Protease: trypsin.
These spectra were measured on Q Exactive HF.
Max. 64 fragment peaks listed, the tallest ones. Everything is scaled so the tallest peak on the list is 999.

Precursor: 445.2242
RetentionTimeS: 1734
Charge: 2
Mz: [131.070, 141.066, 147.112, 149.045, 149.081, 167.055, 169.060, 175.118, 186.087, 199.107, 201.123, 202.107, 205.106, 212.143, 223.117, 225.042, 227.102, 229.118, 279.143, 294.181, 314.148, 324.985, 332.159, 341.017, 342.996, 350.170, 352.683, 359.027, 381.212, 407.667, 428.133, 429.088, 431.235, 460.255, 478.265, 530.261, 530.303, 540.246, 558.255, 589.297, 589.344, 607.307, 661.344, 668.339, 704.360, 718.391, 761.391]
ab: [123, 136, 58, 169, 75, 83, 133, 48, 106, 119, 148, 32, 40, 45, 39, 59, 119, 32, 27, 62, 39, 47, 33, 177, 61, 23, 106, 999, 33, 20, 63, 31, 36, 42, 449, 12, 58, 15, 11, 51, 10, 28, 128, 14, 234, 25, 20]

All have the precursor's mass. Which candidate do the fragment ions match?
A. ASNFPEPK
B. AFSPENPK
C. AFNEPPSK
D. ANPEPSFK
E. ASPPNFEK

D
For the b and y ions, the match counts are 1 for A, 1 for B, 1 for C, 8 for D and 1 for E.

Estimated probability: 99%
Identified fragments: y1+ at 147.112, b2-NH3+ at 169.060, b2+ at 186.087, y2+ at 294.181, int. PSF-H2O at 314.148, int. PSF at 332.159, y6++ at 352.683, y3+ at 381.212, y4-H2O+ at 460.255, y4+ at 478.265, int. PEPSF at 558.255, y5-H2O+ at 589.297, y5+ at 607.307, y6+ at 704.360